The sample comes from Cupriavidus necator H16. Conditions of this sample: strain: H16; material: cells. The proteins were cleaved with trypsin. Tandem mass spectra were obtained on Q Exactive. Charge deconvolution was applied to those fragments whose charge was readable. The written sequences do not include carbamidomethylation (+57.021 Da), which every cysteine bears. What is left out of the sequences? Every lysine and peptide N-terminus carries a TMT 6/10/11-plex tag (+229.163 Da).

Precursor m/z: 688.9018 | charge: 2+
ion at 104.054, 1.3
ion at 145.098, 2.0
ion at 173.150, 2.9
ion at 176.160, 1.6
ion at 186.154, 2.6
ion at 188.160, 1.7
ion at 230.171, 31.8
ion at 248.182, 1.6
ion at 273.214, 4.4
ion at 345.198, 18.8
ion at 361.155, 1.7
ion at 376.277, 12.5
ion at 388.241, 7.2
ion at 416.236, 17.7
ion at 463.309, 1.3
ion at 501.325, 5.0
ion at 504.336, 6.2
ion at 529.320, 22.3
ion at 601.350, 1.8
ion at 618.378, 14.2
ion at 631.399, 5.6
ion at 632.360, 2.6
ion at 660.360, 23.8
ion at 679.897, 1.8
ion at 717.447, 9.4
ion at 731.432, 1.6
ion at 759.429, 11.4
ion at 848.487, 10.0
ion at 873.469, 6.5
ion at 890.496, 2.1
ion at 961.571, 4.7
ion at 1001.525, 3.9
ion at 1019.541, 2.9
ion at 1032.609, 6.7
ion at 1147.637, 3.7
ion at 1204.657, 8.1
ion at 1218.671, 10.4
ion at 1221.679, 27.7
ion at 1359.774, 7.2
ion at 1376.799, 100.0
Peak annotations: 104.05 = imm. M, 230.17 = tag ion, 345.20 = b1, 376.28 = y1, 388.24 = a2, 416.24 = b2, 501.33 = a3, 504.34 = y2, 529.32 = b3, 601.35 = y3-NH3, 618.38 = y3, 660.36 = b4, 679.90 = precursor-H2O++, 717.45 = y4, 731.43 = a5, 759.43 = b5, 848.49 = y5, 873.47 = b6, 961.57 = y6, 1001.53 = b7, 1032.61 = y7, 1376.80 = precursor
Peptide: DALMVNQK 0.99
Theoretical neutral mass: 1375.7899 Da; Precursor mass error: -0.6 ppm; Explained intensity: 78%; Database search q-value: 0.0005; Source protein: Hypothetical lipoprotein (H16_B2304, Q0JYT8); Precursor neutral mass: 1375.789 Da; Order not fixed by the main ion series: none